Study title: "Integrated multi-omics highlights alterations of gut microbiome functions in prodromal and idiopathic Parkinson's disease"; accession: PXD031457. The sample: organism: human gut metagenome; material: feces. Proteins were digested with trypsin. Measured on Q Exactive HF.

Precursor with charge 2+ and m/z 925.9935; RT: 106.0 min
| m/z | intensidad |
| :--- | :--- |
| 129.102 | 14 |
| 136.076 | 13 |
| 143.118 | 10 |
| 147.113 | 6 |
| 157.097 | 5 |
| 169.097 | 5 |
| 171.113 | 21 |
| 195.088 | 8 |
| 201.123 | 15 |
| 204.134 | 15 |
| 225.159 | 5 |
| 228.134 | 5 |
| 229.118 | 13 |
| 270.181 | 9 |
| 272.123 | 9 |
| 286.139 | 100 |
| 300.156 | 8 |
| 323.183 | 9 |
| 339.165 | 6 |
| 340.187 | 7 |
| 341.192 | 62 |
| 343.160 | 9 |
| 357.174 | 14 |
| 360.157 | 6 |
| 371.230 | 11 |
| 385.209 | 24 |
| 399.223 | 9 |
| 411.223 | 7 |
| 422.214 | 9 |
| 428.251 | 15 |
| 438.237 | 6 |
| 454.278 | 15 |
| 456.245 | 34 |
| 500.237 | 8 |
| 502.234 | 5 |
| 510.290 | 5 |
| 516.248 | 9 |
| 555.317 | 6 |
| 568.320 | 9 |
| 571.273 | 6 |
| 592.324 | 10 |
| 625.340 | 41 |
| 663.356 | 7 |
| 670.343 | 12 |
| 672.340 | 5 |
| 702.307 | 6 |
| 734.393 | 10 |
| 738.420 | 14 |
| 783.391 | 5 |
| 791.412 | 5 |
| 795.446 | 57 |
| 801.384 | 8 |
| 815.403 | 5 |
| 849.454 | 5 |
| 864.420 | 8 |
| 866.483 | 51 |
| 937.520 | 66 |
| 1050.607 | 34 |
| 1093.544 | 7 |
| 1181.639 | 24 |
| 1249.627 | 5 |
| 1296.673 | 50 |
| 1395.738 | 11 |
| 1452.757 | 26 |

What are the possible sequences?
1. VADLGVDMLAAGIGNIHGK (confidence 99%)

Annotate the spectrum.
{"286.139": "b3", "937.520": "y10", "341.192": "y3", "795.446": "y8", "866.483": "y9", "1296.673": "y13", "625.340": "y6", "456.245": "b5", "1050.607": "y11", "1452.757": "y15", "385.209": "internal DLGV", "1181.639": "y12", "171.113": "b2", "454.278": "y4", "201.123": "internal DL-CO", "428.251": "a5", "204.134": "y2", "129.102": "y1-H2O", "357.174": "internal ADLG", "738.420": "y7", "229.118": "internal DL", "670.343": "b7", "371.230": "a4", "1395.738": "y14", "143.118": "a2", "270.181": "internal LGV", "323.183": "y3-H2O", "568.320": "y5", "399.223": "b4", "422.214": "internal GNIH", "272.123": "internal GVD", "195.088": "internal HG", "300.156": "internal ADL", "801.384": "b8", "147.113": "y1", "438.237": "b5-H2O", "555.317": "b6", "360.157": "internal DML", "228.134": "internal NI", "849.454": "y9-NH3", "157.097": "internal GV"}